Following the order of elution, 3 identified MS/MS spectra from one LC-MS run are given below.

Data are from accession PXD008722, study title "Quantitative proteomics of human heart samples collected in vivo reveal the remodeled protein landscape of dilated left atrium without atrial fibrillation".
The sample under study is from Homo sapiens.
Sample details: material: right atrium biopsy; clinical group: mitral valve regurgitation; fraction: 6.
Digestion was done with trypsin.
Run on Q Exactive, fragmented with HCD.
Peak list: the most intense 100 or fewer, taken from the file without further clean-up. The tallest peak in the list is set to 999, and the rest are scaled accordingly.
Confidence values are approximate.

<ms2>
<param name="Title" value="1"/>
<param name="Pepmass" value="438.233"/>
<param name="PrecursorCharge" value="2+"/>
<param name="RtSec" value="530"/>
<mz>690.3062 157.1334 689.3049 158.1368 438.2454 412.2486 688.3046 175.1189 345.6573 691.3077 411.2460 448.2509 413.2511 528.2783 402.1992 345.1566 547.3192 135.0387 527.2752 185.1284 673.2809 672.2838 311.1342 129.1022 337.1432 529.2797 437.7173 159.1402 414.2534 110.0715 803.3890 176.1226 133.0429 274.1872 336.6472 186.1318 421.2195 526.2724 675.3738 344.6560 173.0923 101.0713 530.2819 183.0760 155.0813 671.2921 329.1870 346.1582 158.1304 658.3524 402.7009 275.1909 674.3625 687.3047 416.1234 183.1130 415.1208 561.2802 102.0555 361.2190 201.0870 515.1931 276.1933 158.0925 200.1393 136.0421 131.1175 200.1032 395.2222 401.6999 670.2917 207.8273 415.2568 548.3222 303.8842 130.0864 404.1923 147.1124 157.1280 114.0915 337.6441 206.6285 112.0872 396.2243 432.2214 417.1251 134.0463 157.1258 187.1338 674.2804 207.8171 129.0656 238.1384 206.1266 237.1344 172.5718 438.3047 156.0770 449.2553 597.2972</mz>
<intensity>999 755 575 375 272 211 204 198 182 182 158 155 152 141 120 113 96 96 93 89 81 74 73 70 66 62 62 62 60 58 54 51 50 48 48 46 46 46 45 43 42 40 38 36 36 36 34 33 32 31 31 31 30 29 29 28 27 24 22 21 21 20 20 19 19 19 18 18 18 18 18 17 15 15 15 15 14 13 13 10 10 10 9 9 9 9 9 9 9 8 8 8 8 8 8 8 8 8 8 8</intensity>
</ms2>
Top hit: EAQVSSVR
Probability correct: 90%
Also possible: -
Peaks accounted for: Q immonium (101.0713); a1 (102.0555); R-NH3 immonium (112.0872); y1-NH3 (158.0925); a2 (173.0923); y1 (175.1189); y1 13C (176.1226); b2-H2O (183.0760); b2 (201.0870); y2 (274.1872); b3-H2O (311.1342); y6-H2O^2 (329.1870); y3 (361.2190); y4 (448.2509); y4 13C (449.2553); y5 (547.3192); y5 13C (548.3222); y6-NH3 (658.3524); y6 (675.3738)

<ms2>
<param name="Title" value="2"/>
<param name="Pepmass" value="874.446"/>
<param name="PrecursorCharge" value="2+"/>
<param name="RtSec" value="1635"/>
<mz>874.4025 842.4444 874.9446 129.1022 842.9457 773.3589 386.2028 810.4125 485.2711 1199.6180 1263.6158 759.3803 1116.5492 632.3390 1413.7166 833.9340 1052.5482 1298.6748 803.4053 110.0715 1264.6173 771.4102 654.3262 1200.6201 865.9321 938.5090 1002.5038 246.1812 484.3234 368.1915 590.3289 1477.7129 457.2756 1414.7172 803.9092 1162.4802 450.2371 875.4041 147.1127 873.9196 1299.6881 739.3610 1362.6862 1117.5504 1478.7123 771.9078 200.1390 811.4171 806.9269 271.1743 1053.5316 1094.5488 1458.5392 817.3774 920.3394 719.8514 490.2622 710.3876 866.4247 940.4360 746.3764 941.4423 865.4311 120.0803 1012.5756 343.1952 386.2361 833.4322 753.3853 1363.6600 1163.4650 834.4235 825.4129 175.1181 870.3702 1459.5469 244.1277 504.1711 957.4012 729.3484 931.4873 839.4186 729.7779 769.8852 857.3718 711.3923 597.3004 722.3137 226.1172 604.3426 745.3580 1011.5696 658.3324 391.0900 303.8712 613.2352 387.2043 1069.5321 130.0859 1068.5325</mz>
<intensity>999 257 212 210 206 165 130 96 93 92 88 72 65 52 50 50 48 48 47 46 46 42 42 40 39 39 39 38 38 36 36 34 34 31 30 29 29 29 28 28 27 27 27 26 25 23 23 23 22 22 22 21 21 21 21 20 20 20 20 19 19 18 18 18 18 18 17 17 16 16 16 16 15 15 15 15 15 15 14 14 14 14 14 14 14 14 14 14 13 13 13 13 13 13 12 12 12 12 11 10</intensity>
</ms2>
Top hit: AAKDVFNKGYGFGM[Oxidation]VK
Probability correct: 99%
Also possible: -
Peaks accounted for: F immonium (120.0803); y1-H2O (129.1022); y1-NH3 (130.0859); y1 (147.1127); y2 (246.1812); b3 (271.1743); internal KDV (343.1952); b4-H2O (368.1915); b4 (386.2028); y4-CH4SO (386.2361); b4 13C (387.2043); y4 (450.2371); a5 (457.2756); b5 (485.2711); internal KDVF (490.2622); y6-CH4SO (590.3289); y5 (597.3004); a6 (604.3426); b6 (632.3390); y6 (654.3262); b7-NH3 (729.3484); y13^2 (739.3610); b7 (746.3764); y14-CH4SO^2 (771.4102); y14-CH4SO^2 13C (771.9078); y14^2 (803.4053); y14^2 13C (803.9092); y8-CH4SO (810.4125); y8-CH4SO 13C (811.4171); precursor-CH4SO^2 (842.4444); precursor-CH4SO^2 13C (842.9457); y8-NH3 (857.3718); precursor-H2O^2 (865.4311); precursor-NH3^2 (865.9321); b9 (931.4873); y9-CH4SO (938.5090); y9 (1002.5038); y10-CH4SO (1052.5482); b10 (1094.5488); y10 (1116.5492); y10 13C (1117.5504); y11-CH4SO (1199.6180); y11-CH4SO 13C (1200.6201); y11 (1263.6158); y11 13C (1264.6173); y12 (1362.6862); y13-CH4SO (1413.7166); y13-CH4SO 13C (1414.7172); y13 (1477.7129); y13 13C (1478.7123)

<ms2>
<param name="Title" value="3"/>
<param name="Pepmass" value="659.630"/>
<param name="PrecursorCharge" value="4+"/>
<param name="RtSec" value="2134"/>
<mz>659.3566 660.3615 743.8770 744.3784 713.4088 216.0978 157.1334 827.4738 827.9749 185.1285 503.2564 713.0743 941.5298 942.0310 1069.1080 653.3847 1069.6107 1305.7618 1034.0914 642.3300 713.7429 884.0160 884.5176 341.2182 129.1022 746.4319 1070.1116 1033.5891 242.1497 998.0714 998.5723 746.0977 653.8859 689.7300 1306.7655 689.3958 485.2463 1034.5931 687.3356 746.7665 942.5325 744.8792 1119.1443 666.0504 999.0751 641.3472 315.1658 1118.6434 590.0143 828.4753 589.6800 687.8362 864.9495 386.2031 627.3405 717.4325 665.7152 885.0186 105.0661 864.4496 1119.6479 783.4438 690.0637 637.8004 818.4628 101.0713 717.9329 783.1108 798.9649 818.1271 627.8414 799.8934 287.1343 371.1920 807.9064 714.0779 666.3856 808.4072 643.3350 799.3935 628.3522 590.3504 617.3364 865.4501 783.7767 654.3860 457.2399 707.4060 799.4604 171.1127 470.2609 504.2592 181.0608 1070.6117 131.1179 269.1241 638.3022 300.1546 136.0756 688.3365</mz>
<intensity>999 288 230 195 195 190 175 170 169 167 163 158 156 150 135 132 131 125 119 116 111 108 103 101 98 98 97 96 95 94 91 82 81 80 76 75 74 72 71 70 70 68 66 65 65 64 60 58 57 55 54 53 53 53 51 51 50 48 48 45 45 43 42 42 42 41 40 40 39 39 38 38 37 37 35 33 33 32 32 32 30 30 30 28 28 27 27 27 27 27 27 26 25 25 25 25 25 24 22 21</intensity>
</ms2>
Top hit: IASQVAALDLGYKPGVEAIRKNPPK
Probability correct: 99%
Also possible: -
Peaks accounted for: Q immonium (101.0713); y1-H2O (129.1022); Y immonium (136.0756); a2 (157.1334); y3^2 (171.1127); b2 (185.1285); internal SQ (216.0978); internal VAA (242.1497); internal ASQ-H2O (269.1241); internal ASQ (287.1343); internal ALD (300.1546); internal SQV (315.1658); y3 (341.2182); internal AALD (371.1920); internal ASQV (386.2031); y16^3 (589.6800); y16^3 13C (590.0143); y16^3 13C2 (590.3504); y12^2 (653.3847); y12^2 13C (653.8859); y12^2 13C2 (654.3860); y18^3 (665.7152); y18^3 13C (666.0504); y18^3 13C2 (666.3856); y19^3 (689.3958); y19^3 13C (689.7300); y19^3 13C2 (690.0637); y20^3 (713.0743); y20^3 13C (713.4088); y20^3 13C2 (713.7429); y20^3 13C3 (714.0779); y13^2 (717.4325); y13^2 13C (717.9329); y21^3 (746.0977); y21^3 13C (746.4319); y21^3 13C2 (746.7665); y14^2 (798.9649); y14^2 13C (799.4604); y15^2 (827.4738); y15^2 13C (827.9749); y15^2 13C2 (828.4753); y16^2 (884.0160); y16^2 13C (884.5176); y16^2 13C2 (885.0186); y17^2 (941.5298); y17^2 13C (942.0310); y17^2 13C2 (942.5325); y18^2 (998.0714); y18^2 13C (998.5723); y18^2 13C2 (999.0751); y19^2 (1033.5891); y19^2 13C (1034.0914); y19^2 13C2 (1034.5931); y20^2 (1069.1080); y20^2 13C (1069.6107); y20^2 13C2 (1070.1116); y20^2 13C3 (1070.6117); y21^2 (1118.6434); y21^2 13C (1119.1443); y21^2 13C2 (1119.6479); y12 (1305.7618); y12 13C (1306.7655)